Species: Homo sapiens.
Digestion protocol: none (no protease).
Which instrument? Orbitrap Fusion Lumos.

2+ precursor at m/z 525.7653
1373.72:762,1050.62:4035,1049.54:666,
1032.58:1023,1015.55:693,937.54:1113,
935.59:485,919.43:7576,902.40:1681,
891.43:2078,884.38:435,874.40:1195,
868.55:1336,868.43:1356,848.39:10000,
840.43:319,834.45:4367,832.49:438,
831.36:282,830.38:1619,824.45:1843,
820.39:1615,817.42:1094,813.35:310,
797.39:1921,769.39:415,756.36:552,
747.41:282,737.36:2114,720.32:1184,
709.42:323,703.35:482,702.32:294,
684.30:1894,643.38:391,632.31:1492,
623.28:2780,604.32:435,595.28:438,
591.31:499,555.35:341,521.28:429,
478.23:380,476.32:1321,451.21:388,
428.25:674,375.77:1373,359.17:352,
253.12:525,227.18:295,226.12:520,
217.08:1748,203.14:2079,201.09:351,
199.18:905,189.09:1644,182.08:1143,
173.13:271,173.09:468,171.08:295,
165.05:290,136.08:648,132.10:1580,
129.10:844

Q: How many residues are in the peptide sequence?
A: Peptide length = 9 residues.

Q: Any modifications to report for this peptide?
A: No reportable modification.

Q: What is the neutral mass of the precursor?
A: 1049.516 Da, i.e. (m/z − 1.00728) × 2.

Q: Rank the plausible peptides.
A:
1. SESRYPQAL, confident

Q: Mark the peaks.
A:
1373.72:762 unknown,1050.62:4035 unknown,1049.54:666 unknown,
1032.58:1023 unknown,1015.55:693 unknown,937.54:1113 unknown,
935.59:485 unknown,919.43:7576 b8,902.40:1681 b8-17,
891.43:2078 a8,884.38:435 unknown,874.40:1195 unknown,
868.55:1336 unknown,868.43:1356 unknown,848.39:10000 b7,
840.43:319 unknown,834.45:4367 y7,832.49:438 unknown,
831.36:282 b7-17,830.38:1619 b7-18,824.45:1843 unknown,
820.39:1615 a7,817.42:1094 y7-17,813.35:310 unknown,
797.39:1921 unknown,769.39:415 unknown,756.36:552 unknown,
747.41:282 y6,737.36:2114 unknown,720.32:1184 b6,
709.42:323 unknown,703.35:482 unknown,702.32:294 b6-18,
684.30:1894 unknown,643.38:391 unknown,632.31:1492 unknown,
623.28:2780 b5,604.32:435 unknown,595.28:438 a5,
591.31:499 y5,555.35:341 unknown,521.28:429 unknown,
478.23:380 unknown,476.32:1321 unknown,451.21:388 b8-18(2+),
428.25:674 y4,375.77:1373 unknown,359.17:352 unknown,
253.12:525 unknown,227.18:295 unknown,226.12:520 internal PQ,
217.08:1748 b2,203.14:2079 y2,201.09:351 unknown,
199.18:905 unknown,189.09:1644 a2,182.08:1143 unknown,
173.13:271 unknown,173.09:468 unknown,171.08:295 unknown,
165.05:290 unknown,136.08:648 Imm-Y,132.10:1580 y1,
129.10:844 unknown

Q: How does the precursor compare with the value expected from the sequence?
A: Expected m/z 525.7644; deviation +1.8 ppm.

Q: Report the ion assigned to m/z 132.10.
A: Ion y1 is the peak at m/z 132.10: the last residue (L), charge 1+.

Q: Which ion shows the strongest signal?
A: The peak at m/z 848.39 comes from b7, that is, the first 7 residues (SESRYPQ), charge 1+.